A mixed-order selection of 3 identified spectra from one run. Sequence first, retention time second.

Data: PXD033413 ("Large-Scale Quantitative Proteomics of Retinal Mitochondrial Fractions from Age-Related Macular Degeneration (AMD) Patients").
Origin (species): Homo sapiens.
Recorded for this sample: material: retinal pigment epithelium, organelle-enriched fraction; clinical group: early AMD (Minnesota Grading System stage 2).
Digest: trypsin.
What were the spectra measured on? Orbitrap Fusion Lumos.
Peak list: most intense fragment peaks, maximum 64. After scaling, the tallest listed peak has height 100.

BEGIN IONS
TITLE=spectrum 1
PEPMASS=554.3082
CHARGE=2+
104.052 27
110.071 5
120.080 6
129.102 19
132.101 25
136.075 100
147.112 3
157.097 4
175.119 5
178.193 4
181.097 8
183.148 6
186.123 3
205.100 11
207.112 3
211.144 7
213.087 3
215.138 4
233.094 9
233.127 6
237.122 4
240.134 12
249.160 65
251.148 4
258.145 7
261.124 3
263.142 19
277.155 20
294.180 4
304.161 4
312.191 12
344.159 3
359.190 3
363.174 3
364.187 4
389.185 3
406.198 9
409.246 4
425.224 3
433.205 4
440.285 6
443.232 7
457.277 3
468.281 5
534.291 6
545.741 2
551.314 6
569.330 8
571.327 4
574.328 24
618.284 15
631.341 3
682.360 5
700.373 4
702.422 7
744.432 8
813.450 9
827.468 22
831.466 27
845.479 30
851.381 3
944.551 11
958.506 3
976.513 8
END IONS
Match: YLEKPITML - very strong, 99%
Marked peaks: 132.101: y(1), 263.142: y(2), 364.187: y(3), 574.328: y(5), 702.422: y(6), 831.466: y(7), 944.551: y(8), 277.155: b(2), 406.198: b(3), 534.291: b(4), 631.341: b(5), 744.432: b(6), 845.479: b(7), 976.513: b(8), 813.450: y(7)-H2O, 827.468: b(7)-H2O, 958.506: b(8)-H2O, 249.160: a(2), 183.148: int PI-CO, 205.100: int TM-CO, 211.144: int PI, 215.138: int IT, 233.094: int TM, 240.134: int EK-H2O, 258.145: int EK, 294.180: int PIT-H2O, 312.191: int PIT, 440.285: int KPIT, 443.232: int PITM, 468.281: int LEKP, 104.052: imm. M, 136.075: imm. Y
RT (min): 82.8

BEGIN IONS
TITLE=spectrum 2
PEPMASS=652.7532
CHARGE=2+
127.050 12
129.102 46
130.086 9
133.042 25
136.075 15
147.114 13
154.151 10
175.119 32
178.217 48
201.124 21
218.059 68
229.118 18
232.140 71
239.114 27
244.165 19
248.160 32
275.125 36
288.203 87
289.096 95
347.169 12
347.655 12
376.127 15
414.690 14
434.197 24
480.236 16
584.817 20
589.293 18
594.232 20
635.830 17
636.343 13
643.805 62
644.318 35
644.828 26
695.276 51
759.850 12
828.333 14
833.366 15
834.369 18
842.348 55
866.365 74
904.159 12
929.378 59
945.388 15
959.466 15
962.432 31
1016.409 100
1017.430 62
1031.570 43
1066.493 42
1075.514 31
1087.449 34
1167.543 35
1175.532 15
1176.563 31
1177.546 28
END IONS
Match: C(cam)GASSFTC(cam)SN(deam)GR - very strong, 99%
Marked peaks: 175.119: y(1), 232.140: y(2), 347.169: y(3), 434.197: y(4), 594.232: y(5), 695.276: y(6), 842.348: y(7), 929.378: y(8), 1016.409: y(9), 1087.449: y(10), 218.059: b(2), 289.096: b(3), 376.127: b(4), 133.042: a(1)
RT (min): 24.8

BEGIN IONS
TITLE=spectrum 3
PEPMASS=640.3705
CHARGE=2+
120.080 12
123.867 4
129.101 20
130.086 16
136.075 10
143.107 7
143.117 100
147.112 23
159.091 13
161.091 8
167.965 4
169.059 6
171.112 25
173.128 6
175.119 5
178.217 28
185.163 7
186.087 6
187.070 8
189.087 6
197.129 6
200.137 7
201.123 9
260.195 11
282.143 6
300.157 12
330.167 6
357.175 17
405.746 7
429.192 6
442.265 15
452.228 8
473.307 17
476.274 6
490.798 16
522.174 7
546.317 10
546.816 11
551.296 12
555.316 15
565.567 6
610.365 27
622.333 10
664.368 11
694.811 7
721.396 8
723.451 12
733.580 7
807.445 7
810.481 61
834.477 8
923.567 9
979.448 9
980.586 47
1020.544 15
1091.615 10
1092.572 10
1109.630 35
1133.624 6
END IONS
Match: GIEGLSLHNVLK - very strong, 99%
Marked peaks: 147.112: y(1), 260.195: y(2), 473.307: y(4), 610.365: y(5), 723.451: y(6), 810.481: y(7), 405.746: y(7)^2, 923.567: y(8), 980.586: y(9), 490.798: y(9)^2, 1109.630: y(10), 555.316: y(10)^2, 171.112: b(2), 300.157: b(3), 357.175: b(4), 1020.544: b(10), 1133.624: b(11), 129.101: y(1)-H2O, 130.086: y(1)-NH3, 1091.615: y(10)-H2O, 546.317: y(10)-H2O^2, 282.143: b(3)-H2O, 143.117: a(2), 169.059: int EG-H2O, 173.128: int LS-CO, 187.070: int EG, 201.123: int LS, 546.816: y(10)-H2O^2 13C
RT (min): 94.1